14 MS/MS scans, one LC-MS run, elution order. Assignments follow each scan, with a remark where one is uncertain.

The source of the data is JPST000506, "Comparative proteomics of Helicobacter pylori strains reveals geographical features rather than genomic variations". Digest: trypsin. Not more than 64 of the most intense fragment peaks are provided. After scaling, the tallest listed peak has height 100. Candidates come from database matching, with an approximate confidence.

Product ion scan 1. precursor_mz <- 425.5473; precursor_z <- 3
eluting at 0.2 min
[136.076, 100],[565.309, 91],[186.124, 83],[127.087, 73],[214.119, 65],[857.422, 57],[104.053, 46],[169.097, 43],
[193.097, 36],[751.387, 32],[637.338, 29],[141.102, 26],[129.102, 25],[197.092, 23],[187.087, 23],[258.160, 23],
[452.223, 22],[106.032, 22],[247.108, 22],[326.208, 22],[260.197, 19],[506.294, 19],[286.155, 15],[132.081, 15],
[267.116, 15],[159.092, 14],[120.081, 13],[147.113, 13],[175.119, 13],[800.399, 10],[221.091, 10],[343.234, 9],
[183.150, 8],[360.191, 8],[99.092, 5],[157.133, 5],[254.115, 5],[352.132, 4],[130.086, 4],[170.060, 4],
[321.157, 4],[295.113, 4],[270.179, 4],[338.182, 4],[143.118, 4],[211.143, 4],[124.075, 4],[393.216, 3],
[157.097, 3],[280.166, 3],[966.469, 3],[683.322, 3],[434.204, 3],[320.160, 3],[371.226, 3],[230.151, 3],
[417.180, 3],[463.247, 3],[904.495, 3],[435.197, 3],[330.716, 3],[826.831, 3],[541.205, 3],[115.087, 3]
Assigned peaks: nothing assigned
Sequence: no reliable match

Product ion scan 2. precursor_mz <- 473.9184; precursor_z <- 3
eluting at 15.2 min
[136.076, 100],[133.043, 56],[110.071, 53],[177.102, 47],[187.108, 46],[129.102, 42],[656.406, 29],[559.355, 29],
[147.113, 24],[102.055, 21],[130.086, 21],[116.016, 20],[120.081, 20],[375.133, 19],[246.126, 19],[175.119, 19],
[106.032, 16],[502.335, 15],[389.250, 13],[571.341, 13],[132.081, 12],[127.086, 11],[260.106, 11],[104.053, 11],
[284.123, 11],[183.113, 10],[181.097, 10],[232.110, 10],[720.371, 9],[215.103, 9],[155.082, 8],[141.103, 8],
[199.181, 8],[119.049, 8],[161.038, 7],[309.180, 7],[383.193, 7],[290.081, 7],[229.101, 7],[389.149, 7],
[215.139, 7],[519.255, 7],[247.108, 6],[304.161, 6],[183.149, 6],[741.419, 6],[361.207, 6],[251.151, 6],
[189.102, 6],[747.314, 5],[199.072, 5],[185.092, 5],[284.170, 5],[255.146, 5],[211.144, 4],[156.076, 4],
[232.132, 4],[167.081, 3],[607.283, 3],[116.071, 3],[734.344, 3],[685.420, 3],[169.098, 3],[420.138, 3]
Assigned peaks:
- 175.119: y1 +R
- 389.250: y3 +TL
- 502.335: y4 +I
- 559.355: y5 +G
- 656.406: y6 +P
- 519.255: b4
- 747.314: b6-NH3
- 177.102: a1
- 375.133: internal-EMN
- 102.055: Imm-E
- 104.053: Imm-M
- 120.081: Imm-F
Sequence: (cam)-FKGEMNPGITLR
Estimated probability: 45%
Next best: FK(cam)GEMNPGITLR (15%); FKGE(cam)MNPGITLR (10%); anything else (30%)

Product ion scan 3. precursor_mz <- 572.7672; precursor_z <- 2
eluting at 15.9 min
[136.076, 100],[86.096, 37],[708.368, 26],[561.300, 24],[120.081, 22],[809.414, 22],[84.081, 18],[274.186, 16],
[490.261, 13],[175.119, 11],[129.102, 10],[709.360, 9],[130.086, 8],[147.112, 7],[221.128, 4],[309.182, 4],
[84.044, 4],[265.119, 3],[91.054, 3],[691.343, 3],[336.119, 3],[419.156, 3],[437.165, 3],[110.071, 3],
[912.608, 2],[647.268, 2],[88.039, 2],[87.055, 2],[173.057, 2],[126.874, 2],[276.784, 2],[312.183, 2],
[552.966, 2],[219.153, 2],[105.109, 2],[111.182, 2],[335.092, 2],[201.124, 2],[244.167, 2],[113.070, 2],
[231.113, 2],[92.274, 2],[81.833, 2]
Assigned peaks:
- 175.119: y1 +R
- 274.186: y2 +V
- 490.261: y4 +SE
- 561.300: y5 +A
- 708.368: y6 +F
- 809.414: y7 +T
- 173.057: b2 +DG
- 336.119: b3 +Y
- 437.165: b4 +T
- 691.343: y6-NH3
- 419.156: b4-H2O
- 88.039: a1
- 265.119: internal-YT
- 84.044: Imm-E-H2O
- 120.081: Imm-F
- 136.076: Imm-Y
Sequence: DGYTFASEVR
Estimated probability: 99%
Theoretical neutral mass: 1143.5197 Da | Error: +0.2 ppm | From protein: Sensor histidine kinase CheAY (cheAY, O25153) | Order not fixed by the main ion series: D1-G2, S7-E8

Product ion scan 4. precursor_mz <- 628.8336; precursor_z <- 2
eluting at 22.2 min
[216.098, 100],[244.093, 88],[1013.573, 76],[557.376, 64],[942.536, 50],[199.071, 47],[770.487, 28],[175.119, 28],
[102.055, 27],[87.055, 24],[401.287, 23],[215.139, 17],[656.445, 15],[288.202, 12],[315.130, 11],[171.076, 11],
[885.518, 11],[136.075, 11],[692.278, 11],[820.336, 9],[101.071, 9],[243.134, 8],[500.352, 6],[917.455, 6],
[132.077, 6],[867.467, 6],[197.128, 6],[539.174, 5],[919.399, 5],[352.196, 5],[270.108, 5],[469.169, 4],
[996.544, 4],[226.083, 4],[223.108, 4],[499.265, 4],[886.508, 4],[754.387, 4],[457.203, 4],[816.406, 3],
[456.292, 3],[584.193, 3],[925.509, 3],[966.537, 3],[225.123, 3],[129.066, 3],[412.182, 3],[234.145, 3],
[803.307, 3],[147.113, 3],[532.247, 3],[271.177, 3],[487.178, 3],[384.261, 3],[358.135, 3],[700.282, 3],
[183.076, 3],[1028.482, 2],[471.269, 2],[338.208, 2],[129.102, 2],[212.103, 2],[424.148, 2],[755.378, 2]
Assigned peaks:
- 175.119: y1 +R
- 288.202: y2 +L
- 401.287: y3 +L
- 500.352: y4 +V
- 557.376: y5 +G
- 656.445: y6 +V
- 770.487: y7 +N
- 885.518: y8 +D
- 942.536: y9 +G
- 1013.573: y10 +A
- 244.093: b2 +(cam)-GE
- 315.130: b3 +A
- 487.178: b5 +GD
- 271.177: y2-NH3
- 384.261: y3-NH3
- 925.509: y9-NH3
- 996.544: y10-NH3
- 226.083: b2-H2O
- 469.169: b5-H2O
- 584.193: b6-NH3
- 87.055: a1
- 216.098: a2
- 101.071: internal-AG-CO
- 129.066: internal-AG
- 358.135: internal-AGDN
- 102.055: Imm-E
Sequence: (cam)-GEAGDNVGVLLR
Estimated probability: 35%
Next best: GE(cam)AGDNVGVLLR (30%); anything else (35%)

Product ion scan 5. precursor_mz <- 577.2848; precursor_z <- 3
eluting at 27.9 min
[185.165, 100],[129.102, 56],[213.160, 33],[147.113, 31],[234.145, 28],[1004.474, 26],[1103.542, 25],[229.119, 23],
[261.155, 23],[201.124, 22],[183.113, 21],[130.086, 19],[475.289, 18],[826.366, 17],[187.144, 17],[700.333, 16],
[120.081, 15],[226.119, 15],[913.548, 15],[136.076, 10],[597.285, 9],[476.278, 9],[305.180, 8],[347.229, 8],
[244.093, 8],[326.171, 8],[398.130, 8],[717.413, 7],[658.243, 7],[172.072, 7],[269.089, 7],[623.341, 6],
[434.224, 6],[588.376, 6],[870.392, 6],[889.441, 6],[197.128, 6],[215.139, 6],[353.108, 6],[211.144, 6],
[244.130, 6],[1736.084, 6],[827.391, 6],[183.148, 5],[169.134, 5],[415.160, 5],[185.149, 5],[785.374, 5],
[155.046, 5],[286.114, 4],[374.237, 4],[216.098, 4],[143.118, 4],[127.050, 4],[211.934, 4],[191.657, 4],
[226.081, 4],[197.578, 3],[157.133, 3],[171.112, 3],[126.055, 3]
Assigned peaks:
- 147.113: y1 +K
- 234.145: y2 +S
- 347.229: y3 +L
- 476.278: y4 +E
- 623.341: y5 +F
- 889.441: y7 +EH
- 1004.474: y8 +D
- 1103.542: y9 +V
- 213.160: b2 +VL
- 129.102: y1-H2O
- 130.086: y1-NH3
- 185.165: a2
- 143.118: internal-LG-CO
- 171.112: internal-LG
- 172.072: internal-GN
- 183.113: internal-LS-H2O
- 201.124: internal-LS
- 216.098: internal-NE-CO
- 226.081: internal-NE-H2O
- 229.119: internal-EV
- 244.093: internal-NE
- 286.114: internal-GNN
- 415.160: internal-GNNE
- 120.081: Imm-F
Sequence: VLGNNEVDEHFELSK
Estimated probability: 99%
Theoretical neutral mass: 1728.8319 Da | Error: +0.4 ppm | From protein: Alkyl hydroperoxide reductase C (ahpC, P21762) | Order not fixed by the main ion series: V1-L2, G3-E6, E9-H10

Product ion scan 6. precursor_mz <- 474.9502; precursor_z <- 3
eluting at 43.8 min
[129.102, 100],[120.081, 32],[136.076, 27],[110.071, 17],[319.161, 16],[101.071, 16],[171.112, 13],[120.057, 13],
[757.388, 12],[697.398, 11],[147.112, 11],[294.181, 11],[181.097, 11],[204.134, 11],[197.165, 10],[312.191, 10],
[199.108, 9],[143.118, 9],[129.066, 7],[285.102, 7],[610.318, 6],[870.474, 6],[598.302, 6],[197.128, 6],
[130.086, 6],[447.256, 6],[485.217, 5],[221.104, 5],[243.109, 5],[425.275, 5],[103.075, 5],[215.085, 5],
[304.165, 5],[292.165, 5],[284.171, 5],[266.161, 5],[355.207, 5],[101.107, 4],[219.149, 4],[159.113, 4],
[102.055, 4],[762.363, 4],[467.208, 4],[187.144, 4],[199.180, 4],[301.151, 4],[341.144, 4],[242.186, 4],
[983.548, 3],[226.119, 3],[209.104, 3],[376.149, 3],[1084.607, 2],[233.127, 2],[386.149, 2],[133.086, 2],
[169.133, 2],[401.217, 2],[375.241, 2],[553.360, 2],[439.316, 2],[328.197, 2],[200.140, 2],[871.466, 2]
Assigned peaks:
- 147.112: y1 +K
- 204.134: y2 +G
- 319.161: y3 +N(deam)
- 447.256: y4 +K
- 610.318: y5 +Y
- 757.388: y6 +F
- 870.474: y7 +I
- 983.548: y8 +L
- 1084.607: y9 +T
- 242.186: b2 +KI
- 129.102: y1-H2O
- 130.086: y1-NH3
- 301.151: y3-H2O
- 101.107: a1
- 294.181: internal-IPT-H2O
- 312.191: internal-IPT
- 425.275: internal-IPTL
- 120.081: Imm-F
- 136.076: Imm-Y
Sequence: KIPTLIFYKN(deam)GK
Estimated probability: 99%
Theoretical neutral mass: 1421.8282 Da | Error: +0.4 ppm | Order not fixed by the main ion series: K1-I2

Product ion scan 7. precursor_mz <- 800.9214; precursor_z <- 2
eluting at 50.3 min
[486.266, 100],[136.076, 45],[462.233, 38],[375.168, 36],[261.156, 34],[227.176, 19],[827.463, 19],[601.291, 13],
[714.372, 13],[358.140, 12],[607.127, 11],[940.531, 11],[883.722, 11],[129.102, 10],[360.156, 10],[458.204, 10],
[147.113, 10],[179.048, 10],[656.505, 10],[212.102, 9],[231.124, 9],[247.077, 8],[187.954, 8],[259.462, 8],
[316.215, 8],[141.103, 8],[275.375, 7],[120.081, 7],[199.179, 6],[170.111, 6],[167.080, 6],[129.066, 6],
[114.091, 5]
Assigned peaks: nothing assigned
Sequence: not identified

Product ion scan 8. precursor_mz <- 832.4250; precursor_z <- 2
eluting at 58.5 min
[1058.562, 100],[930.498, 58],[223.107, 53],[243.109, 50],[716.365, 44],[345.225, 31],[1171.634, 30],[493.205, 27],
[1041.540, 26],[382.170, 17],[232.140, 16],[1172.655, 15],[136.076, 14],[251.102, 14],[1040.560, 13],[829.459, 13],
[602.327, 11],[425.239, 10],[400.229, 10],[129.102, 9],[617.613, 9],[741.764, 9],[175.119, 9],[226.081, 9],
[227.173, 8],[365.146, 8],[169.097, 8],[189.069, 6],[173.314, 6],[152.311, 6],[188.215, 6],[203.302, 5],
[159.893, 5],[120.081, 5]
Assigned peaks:
- 175.119: y1 +R
- 232.140: y2 +G
- 345.225: y3 +L
- 602.327: y5 +QE
- 716.365: y6 +N
- 829.459: y7 +I
- 930.498: y8 +T
- 1058.562: y9 +Q
- 1171.634: y10 +I
- 251.102: b2 +SY
- 365.146: b3 +N
- 493.205: b4 +Q
- 1040.560: y9-H2O
- 1041.540: y9-NH3
- 223.107: a2
- 243.109: internal-NQ
- 136.076: Imm-Y
Sequence: SYNQIQTINQELGR
Estimated probability: 99%
Theoretical neutral mass: 1662.8325 Da | Error: +1.7 ppm | Order not fixed by the main ion series: S1-Y2, Q10-E11

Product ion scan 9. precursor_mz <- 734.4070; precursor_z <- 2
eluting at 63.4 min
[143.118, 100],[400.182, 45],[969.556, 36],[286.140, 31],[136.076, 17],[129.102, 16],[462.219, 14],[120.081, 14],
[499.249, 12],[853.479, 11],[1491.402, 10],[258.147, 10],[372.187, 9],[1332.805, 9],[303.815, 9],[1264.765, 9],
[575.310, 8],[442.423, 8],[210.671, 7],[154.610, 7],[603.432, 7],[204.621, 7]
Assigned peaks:
- 462.219: y4
- 575.310: y5 +I
- 969.556: y9
- 286.140: b2 +(cam)-ID
- 400.182: b3 +N
- 499.249: b4 +V
- 129.102: y1-H2O
- 143.118: a1
- 258.147: a2
- 372.187: a3
Sequence: (cam)-IDNVPVVVIGEEK
Estimated probability: 35%
Next best: anything else (65%)

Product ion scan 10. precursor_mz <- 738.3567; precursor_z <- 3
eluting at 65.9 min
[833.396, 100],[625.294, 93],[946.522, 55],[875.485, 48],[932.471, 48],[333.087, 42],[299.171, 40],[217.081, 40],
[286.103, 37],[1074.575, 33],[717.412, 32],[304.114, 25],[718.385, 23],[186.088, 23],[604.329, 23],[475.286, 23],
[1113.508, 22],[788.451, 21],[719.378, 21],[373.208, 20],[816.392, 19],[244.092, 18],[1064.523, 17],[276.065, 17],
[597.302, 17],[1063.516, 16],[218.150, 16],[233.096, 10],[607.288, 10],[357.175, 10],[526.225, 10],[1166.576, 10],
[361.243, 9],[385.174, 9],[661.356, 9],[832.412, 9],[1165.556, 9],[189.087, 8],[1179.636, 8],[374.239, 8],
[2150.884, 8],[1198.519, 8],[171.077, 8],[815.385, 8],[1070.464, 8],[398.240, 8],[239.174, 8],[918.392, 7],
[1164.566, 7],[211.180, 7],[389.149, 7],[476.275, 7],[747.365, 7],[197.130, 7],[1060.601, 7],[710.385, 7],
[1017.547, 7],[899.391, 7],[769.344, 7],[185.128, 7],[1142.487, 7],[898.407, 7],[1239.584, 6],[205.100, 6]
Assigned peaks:
- 361.243: y3 +LTK
- 476.275: y4 +D
- 604.329: y5 +Q
- 661.356: y6 +G
- 718.385: y7 +G
- 833.396: y8 +N(deam)
- 932.471: y9 +V
- 217.081: b2 +TD
- 304.114: b3 +S
- 918.392: b10
- 815.385: y8-H2O
- 286.103: b3-H2O
- 189.087: a2
- 357.175: internal-QDL
- 373.208: internal-SALT
- 816.392: y8-H2O 13C
Sequence: TDSTSNGPSALTM(ox)VN(deam)GGQDLTK at M+2
Estimated probability: 90%
Theoretical neutral mass: 2210.0009 Da | From protein: Flagellin (HG562_03890, A0AAE7P6T1) | Order not fixed by the main ion series: T1-D2, T4-A10, L11-M13, L20-K22

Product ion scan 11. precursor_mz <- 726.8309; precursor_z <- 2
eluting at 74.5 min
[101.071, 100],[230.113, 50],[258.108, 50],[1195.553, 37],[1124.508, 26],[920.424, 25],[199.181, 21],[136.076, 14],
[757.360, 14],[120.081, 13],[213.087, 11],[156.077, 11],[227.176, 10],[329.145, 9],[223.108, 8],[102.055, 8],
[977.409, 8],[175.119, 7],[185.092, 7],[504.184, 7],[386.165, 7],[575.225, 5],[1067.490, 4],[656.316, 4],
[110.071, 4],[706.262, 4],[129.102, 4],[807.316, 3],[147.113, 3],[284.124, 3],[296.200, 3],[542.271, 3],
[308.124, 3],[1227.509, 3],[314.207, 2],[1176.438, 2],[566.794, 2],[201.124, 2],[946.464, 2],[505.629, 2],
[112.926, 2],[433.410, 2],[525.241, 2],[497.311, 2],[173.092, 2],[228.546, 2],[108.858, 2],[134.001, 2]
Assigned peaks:
- 175.119: y1 +R
- 542.271: y4 +FGY
- 656.316: y5 +N
- 757.360: y6 +T
- 920.424: y7 +Y
- 1067.490: y8 +F
- 1124.508: y9 +G
- 1195.553: y10 +A
- 258.108: b2 +(cam)-AE
- 329.145: b3 +A
- 386.165: b4 +G
- 525.241: y4-NH3
- 101.071: a1
- 230.113: a2
- 102.055: Imm-E
- 120.081: Imm-F
- 136.076: Imm-Y
Sequence: (cam)-AEAGFYTNFGYR
Estimated probability: 50%
Next best: AE(cam)AGFYTNFGYR (20%); anything else (30%)

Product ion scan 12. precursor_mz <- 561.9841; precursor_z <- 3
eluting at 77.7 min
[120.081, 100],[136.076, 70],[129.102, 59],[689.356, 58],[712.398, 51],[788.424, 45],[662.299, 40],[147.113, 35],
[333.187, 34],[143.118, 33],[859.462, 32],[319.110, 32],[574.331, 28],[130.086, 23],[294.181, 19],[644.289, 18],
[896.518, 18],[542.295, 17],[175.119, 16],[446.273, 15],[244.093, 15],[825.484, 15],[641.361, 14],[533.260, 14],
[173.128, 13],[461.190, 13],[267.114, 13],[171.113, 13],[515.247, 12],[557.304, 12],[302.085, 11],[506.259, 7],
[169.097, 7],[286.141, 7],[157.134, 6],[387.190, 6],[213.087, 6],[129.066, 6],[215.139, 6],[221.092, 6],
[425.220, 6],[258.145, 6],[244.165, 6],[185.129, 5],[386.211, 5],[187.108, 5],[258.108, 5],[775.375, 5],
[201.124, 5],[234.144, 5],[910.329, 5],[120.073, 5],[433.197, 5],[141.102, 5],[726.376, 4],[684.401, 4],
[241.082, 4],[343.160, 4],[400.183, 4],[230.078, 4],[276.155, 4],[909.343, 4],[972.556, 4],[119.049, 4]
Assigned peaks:
- 175.119: y1 +R
- 333.187: y3 +GT
- 446.273: y4 +L
- 574.331: y5 +Q
- 689.356: y6 +D
- 788.424: y7 +V
- 859.462: y8 +A
- 972.556: y9 +I
- 542.295: b5
- 641.361: b6 +V
- 712.398: b7 +A
- 825.484: b8 +I
- 896.518: b9 +A
- 557.304: y5-NH3
- 684.401: a7
- 286.141: internal-DVA
- 343.160: internal-VDQ
- 400.183: internal-ANDV
Sequence: KIANDVAIAVDQLGTR
Estimated probability: 99%
Theoretical neutral mass: 1682.9315 Da | Error: -0.6 ppm | From protein: Ribonucleoside-diphosphate reductase subunit alpha (nrdA, P55982) | Order not fixed by the main ion series: K1-D5, G14-T15

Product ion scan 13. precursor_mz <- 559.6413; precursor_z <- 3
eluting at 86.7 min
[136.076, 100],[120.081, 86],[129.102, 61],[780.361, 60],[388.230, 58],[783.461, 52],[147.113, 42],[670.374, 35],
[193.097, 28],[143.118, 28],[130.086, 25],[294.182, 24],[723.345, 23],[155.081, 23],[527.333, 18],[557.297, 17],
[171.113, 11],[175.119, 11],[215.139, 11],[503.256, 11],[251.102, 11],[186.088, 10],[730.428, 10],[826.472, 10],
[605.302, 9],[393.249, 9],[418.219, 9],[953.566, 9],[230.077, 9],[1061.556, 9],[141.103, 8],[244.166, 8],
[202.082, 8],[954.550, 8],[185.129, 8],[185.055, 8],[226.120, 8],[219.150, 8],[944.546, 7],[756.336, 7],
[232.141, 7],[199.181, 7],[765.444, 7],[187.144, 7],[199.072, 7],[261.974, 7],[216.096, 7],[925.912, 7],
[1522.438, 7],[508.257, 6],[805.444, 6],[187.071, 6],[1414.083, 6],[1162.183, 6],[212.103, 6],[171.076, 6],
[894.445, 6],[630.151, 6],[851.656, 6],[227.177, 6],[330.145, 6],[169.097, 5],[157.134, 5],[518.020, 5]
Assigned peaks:
- 175.119: y1 +R
- 232.141: y2 +G
- 388.230: y4 +GV
- 503.256: y5 +N(deam)
- 723.345: y7 +YG
- 780.361: y8 +G
- 557.297: b5
- 670.374: b6 +L
- 783.461: b7 +L
- 953.566: b9 +IG
- 765.444: b7-H2O
- 230.077: internal-GN(deam)G
- 136.076: Imm-Y
Sequence: KEGEILLIGYGN(deam)GVGR at M+1
Estimated probability: 75%
Next best: anything else (25%)

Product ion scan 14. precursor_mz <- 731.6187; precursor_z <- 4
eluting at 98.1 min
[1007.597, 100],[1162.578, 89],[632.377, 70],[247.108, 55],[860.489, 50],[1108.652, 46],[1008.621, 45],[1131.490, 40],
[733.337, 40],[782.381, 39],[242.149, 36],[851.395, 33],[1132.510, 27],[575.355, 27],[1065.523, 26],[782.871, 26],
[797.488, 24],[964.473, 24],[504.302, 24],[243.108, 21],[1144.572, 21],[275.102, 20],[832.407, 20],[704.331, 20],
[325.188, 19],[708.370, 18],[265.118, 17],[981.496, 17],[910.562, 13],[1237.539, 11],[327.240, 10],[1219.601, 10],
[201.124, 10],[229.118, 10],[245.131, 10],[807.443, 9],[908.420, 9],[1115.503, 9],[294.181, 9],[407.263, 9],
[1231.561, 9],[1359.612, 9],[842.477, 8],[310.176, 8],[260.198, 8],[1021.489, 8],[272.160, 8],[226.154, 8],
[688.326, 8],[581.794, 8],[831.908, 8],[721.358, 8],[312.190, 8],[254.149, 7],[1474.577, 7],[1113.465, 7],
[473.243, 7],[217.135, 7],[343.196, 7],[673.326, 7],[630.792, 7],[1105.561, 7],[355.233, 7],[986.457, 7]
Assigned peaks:
- 310.176: y2 +YK
- 473.243: y3 +Y
- 688.326: y5 +NT
- 851.395: y6 +Y
- 964.473: y7 +I
- 1065.523: y8 +T
- 1162.578: y9 +P
- 581.794: y9²⁺
- 630.792: b10²⁺
- 704.331: b11²⁺ +F
- 782.381: b13²⁺ +GV
- 831.908: b14²⁺ +V
- 1144.572: y9-H2O
- 294.181: internal-PTI-H2O
- 312.190: internal-PTI
- 355.233: internal-GVVV
Sequence: SNRHNQH(cam)TVEFGVVVPTIYNTYYK
Estimated probability: 15%
Next best: SNRH(cam)NQHTVEFGVVVPTIYNTYYK (15%); SNRHNQHTVE(cam)FGVVVPTIYNTYYK (5%); anything else (65%)